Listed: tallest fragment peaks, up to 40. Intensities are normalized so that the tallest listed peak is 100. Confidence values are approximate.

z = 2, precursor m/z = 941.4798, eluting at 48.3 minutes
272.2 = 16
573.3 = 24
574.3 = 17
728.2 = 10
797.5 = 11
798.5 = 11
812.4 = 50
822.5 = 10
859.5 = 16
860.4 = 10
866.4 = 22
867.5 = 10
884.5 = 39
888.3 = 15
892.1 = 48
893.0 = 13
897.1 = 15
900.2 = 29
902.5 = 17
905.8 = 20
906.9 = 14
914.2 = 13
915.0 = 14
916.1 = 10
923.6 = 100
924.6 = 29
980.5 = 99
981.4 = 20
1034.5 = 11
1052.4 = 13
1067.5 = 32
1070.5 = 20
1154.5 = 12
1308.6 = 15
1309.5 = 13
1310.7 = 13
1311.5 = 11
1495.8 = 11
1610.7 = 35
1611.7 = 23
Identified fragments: 980.5 is y10; 812.4 is y8; 892.1 is y18^2+; 884.5 is b9-H2O; 1610.7 is b17; 1067.5 is y11; 1611.7 is b17 iso1; 866.4 is y9-NH3; 981.4 is y10 iso1; 1070.5 is b11; 902.5 is b9; 272.2 is y2; 1154.5 is y12; 797.5 is b8-H2O; 1495.8 is b16; 867.5 is y9-NH3 iso1
Best candidate: VVLLESSSSPAPADAADPR (prob. 0.90)
Monoisotopic mass: 1880.9480 Da
Precursor mass error: -1.6 ppm
Share of listed intensity explained: 51%
Neutral mass: 1880.945 Da

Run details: Protease for the digest: trypsin. The fragments were produced by CID. Low-resolution MS/MS; allow 0.5 m/z on fragment masses.